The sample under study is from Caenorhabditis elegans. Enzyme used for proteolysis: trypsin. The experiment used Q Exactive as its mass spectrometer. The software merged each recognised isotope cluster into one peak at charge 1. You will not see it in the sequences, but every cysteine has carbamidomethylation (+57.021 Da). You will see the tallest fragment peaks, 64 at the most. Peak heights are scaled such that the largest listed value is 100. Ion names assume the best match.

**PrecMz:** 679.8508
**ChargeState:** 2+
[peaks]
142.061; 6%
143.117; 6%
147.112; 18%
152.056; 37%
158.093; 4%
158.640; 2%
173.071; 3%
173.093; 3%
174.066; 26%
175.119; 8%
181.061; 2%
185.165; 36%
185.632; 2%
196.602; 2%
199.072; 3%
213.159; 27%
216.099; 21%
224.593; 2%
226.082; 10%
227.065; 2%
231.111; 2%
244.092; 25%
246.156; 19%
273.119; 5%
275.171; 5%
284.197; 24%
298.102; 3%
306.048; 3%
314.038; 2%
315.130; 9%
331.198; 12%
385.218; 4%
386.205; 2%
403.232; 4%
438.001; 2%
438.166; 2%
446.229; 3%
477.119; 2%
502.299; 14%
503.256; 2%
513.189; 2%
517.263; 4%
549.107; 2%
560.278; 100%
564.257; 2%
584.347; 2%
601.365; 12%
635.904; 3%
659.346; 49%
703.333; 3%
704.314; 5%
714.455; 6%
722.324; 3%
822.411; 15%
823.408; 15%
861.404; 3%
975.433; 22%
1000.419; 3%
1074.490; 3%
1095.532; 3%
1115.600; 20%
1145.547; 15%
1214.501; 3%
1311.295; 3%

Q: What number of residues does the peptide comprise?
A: Its length is 12 residues.

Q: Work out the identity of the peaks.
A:
147.112,y1
275.171,y2
403.232,y3
502.299,y4
601.365,y5
714.455,y6
1115.600,y10
244.092,b2
315.130,b3
385.218,y3-H2O
386.205,y3-NH3
584.347,y5-NH3
226.082,b2-H2O
227.065,b2-NH3
298.102,b3-NH3
216.099,a2

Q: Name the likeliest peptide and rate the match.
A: NEADSQIVVQQK 0.99

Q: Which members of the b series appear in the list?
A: b2 and b3.

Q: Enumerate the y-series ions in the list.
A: y1, y2, y3, y4, y5, y6 and y10.

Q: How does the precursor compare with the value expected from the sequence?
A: The mass error is +2.4 ppm, as the calculated m/z is 679.8492.